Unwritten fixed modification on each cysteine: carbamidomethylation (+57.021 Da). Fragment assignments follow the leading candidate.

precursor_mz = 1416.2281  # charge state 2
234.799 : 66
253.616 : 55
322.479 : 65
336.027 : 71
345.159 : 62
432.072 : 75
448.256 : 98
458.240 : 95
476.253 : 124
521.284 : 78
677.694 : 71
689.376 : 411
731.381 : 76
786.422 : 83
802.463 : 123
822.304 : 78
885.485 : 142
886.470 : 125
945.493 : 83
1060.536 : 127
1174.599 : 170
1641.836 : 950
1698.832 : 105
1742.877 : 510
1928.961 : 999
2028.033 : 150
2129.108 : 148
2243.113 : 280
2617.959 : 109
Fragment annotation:
- 345.159: b4-H2O
- 448.256: a5
- 458.240: b5-H2O
- 476.253: b5
- 521.284: y4
- 689.376: y6
- 786.422: b8-H2O
- 802.463: y7
- 885.485: b9-H2O
- 886.470: b9-NH3
- 1060.536: y9
- 1174.599: y10
- 1641.836: y14
- 1742.877: y15
- 1928.961: y16
- 2028.033: y17
- 2129.108: y18
- 2243.113: y19
Suggested sequence: GGTFLLNTVWTPEQINEELPASMKR
Probability correct: 0.99
Molecular formula: C126H199N33O39S; Theoretical neutral mass: 2830.4324 Da; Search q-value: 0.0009; Protein: Pyruvate:ferredoxin oxidoreductase (nifJ, E6MEU9); Protein's organism: Pseudoramibacter alactolyticus; Measured neutral mass: 2830.442 Da

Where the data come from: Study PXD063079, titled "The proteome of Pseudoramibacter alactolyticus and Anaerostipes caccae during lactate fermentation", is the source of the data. The study covers Anaerostipes caccae and Pseudoramibacter alactolyticus. Experimental condition: material: cells; time: mid-exponential phase. Digestion of the proteins employed trypsin. The mass spectrometer used was Q Exactive, with HCD as the fragmentation method.